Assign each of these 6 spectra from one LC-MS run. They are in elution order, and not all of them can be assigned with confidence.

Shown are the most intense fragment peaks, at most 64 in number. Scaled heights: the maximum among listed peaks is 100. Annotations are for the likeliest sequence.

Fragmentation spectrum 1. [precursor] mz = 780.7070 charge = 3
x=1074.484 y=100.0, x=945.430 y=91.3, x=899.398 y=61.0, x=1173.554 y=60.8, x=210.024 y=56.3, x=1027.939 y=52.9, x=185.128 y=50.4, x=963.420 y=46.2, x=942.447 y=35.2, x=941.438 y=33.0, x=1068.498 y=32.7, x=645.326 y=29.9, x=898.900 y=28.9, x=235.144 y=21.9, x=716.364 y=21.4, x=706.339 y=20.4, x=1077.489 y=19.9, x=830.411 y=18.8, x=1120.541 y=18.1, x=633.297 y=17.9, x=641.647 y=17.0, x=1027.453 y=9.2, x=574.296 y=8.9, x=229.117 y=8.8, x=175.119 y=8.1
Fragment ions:
mz,ion
175.119,y1
574.296,y5
645.326,y6
716.364,y7
830.411,y8
945.430,y9
1074.484,y10
1173.554,y11
706.339,b6
1068.498,b9
235.144,a2
229.117,int VE
Rank 1: YVESQVYQAVVEN[+0.9840]NAAEQAAR
Match confidence: 95%
Alternatives: -
Modifications: deamidation on N13; Elemental formula: C100H154N28O37; Precursor mass error: -1.6 ppm; Share of listed intensity explained: 49%; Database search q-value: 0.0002; Source protein: ATP synthase gamma chain (atpG, Q88BX3); Organism: Pseudomonas putida

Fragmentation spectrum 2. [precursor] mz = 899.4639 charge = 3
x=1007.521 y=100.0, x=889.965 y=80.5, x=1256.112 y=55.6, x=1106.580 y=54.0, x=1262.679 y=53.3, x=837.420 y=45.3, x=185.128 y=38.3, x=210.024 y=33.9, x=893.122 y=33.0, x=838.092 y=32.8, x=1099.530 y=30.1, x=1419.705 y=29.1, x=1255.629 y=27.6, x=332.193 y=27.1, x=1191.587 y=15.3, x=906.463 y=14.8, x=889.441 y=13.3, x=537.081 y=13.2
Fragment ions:
mz,ion
332.193,y3
906.463,y8
1007.521,y9
1106.580,y10
1419.705,y13
1255.629,y23++
837.420,y23+++
185.128,b2
889.441,y8-NH3
893.122,parent-NH3+++
Rank 1: AIEGN[+0.9840]GFKSLKEGQQVTFEAVQGQK with an M+2 precursor
Match confidence: 85%
Alternatives: -
Modifications: deamidation on N5; Elemental formula: C118H188N32O40; Share of listed intensity explained: 55%; Source protein: Cold-shock protein (BGP82_21520, A0A179QZD1); Organism: Pseudomonas putida

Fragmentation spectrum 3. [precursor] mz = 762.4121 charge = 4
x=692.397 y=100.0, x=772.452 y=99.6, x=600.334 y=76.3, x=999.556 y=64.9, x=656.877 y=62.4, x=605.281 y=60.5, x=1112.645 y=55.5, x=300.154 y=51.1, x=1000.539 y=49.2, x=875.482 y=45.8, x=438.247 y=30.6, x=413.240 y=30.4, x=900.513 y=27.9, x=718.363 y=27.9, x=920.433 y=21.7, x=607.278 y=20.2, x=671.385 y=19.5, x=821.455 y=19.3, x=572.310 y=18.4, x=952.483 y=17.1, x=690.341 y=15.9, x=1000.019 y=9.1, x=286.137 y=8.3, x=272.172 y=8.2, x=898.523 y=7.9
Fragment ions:
mz,ion
772.452,y7
900.513,y8
875.482,b8
438.247,b8++
600.334,b11++
656.877,b12++
692.397,b13++
1000.019,b19++
572.310,y10-H2O++
Rank 1: NRLGHTPVPVQLAIGSEDNFQGQVDLIK with an M+1 precursor
Match confidence: 90%
Alternatives: -
Modifications: none; Elemental formula: C134H217N39O42; Share of listed intensity explained: 50%

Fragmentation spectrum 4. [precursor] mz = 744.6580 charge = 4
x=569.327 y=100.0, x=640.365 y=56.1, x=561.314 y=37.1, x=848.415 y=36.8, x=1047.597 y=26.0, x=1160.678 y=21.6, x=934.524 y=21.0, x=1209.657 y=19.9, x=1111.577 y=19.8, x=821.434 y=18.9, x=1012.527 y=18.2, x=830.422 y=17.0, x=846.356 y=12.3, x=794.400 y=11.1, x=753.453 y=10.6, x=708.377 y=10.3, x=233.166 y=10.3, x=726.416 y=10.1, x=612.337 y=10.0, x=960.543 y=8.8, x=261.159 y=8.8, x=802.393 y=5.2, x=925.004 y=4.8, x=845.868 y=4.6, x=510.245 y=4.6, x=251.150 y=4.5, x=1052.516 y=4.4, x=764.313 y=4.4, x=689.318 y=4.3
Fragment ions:
mz,ion
569.327,y5
640.365,y6
753.453,y7
1012.527,y10
251.150,b2
510.245,b4
821.434,b7
934.524,b8
1047.597,b9
1160.678,b10
925.004,b17++
Rank 1: HLQMPTLLLIGDKDTTAIGSDIAPPEVK with an M+2 precursor
Match confidence: 90%
Alternatives: -
Modifications: none; Elemental formula: C132H221N33O42S; Share of listed intensity explained: 55%; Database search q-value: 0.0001; Source protein: Hydrolase, alpha/beta fold family (PP_2201, Q88KT8); Organism: Pseudomonas putida

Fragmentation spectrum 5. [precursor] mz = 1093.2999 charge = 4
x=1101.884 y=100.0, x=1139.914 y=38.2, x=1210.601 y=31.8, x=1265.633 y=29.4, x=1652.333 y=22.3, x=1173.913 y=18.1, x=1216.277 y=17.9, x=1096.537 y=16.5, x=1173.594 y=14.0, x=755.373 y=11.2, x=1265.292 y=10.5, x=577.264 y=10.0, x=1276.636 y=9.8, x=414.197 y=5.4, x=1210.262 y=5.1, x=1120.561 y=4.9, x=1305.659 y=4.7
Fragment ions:
mz,ion
755.373,y7
1120.561,y10
1276.636,y12
1652.333,y30++
1101.884,y30+++
414.197,b4
577.264,b5
Rank 1: LDANYFQTLPYLQNFNEGKGTHLETVVGVHVEPFGGYSK with an M+1 precursor
Match confidence: 40%
Alternatives: LDANYFQTLPYLQNFNEGKGTHLDTVIGVHVEPFGGYSK with an M+1 precursor, probability 15%

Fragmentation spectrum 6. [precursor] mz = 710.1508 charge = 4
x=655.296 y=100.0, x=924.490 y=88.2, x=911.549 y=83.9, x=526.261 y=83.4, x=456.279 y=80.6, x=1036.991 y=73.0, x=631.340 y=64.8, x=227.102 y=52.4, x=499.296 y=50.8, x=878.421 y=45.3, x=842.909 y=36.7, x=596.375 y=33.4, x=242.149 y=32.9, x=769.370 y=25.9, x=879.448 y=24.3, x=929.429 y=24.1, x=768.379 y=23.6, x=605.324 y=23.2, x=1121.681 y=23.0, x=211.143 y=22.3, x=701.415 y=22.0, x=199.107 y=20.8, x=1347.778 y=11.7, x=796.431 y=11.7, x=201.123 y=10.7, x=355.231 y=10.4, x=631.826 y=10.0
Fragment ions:
mz,ion
701.415,y7
911.549,y9
456.279,y9++
1121.681,y11
1347.778,y13
499.296,b5
796.431,b8
924.490,b9
242.149,int AGL
355.231,int AGLL
605.324,int PAPLPE
Rank 1: RAASLPAEQWPAPLPEPLPIEAAGLLK with an M+2 precursor
Match confidence: 45%
Alternatives: RAASLPAEQWPAPLPEPLPIEAAGILK with an M+2 precursor, probability 45%

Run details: Taxon: Pseudomonas putida KT2440. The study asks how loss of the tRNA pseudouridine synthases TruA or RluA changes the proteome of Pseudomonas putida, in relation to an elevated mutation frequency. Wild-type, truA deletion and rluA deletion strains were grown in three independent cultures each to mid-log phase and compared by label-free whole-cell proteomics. The sample: strain: PaW85 (KT2440 isogenic); material: whole cells; genotype: truA deletion; medium: M9 glucose + casamino acids; time: mid-log phase. Protease for the digest: trypsin. Data were collected on LTQ Orbitrap XL.